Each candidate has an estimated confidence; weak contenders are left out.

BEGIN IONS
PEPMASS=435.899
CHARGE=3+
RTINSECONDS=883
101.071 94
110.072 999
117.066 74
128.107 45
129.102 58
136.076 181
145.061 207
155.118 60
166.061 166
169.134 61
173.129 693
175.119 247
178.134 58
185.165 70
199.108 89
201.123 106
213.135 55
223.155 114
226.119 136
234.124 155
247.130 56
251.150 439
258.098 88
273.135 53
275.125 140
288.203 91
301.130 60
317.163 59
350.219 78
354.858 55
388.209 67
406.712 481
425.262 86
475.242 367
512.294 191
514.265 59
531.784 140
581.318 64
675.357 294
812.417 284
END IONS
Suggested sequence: (carb)-TVLHHYSHLR 0.90
Elemental formula: C58H88N20O15
Calculated mass: 1304.6738 Da
Intensity explained: 74%
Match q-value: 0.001
Observed mass: 1304.675 Da
Peak assignments: 175.119 (y1); 288.203 (y2); 425.262 (y3); 213.135 (y3++); 512.294 (y4); 675.357 (y5); 812.417 (y6); 406.712 (y6++); 475.242 (y7++); 317.163 (y7+++); 531.784 (y8++); 354.858 (y8+++); 581.318 (y9++); 145.061 (b1); 226.119 (b2-H2O); 117.066 (a1); 223.155 (int LH-CO); 247.130 (int HH-CO); 251.150 (int LH); 273.135 (int HY-CO); 275.125 (int HH); 301.130 (int HY); 350.219 (int VLH); 388.209 (int LHH); 110.072 (imm. H); 136.076 (imm. Y)

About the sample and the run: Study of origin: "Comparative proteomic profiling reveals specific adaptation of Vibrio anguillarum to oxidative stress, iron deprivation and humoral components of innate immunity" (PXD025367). Proteolytic enzyme: trypsin. Setup: Q Exactive, HCD.